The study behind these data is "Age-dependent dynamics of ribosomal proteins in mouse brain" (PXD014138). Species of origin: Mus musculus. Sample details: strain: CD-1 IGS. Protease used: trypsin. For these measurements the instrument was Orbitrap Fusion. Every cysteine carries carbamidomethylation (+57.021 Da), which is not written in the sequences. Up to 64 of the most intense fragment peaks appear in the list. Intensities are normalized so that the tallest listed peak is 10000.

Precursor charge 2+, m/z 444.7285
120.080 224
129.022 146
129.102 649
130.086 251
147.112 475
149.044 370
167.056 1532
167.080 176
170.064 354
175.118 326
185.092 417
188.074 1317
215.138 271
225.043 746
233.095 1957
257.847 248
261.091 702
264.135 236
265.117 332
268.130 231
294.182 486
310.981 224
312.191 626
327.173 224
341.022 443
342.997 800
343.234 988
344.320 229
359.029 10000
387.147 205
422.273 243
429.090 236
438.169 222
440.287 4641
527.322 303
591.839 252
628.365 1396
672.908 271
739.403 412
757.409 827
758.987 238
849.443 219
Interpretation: METSPPVK
Match confidence: high, 99%
Other possibilities: n/a
Modifications: none
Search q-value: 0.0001
Protein: Versican core protein (Vcan, Q62059)
Protein positions: 26-33
Observed mass: 887.442 Da
Residues whose order the peaks leave open: P6-V7
Peak identities:
147.11 → y1
343.23 → y3
440.29 → y4
527.32 → y5
628.37 → y6
757.41 → y7
261.09 → b2
129.10 → y1-H2O
130.09 → y1-NH3
422.27 → y4-H2O
739.40 → y7-H2O
233.10 → a2
294.18 → int PPV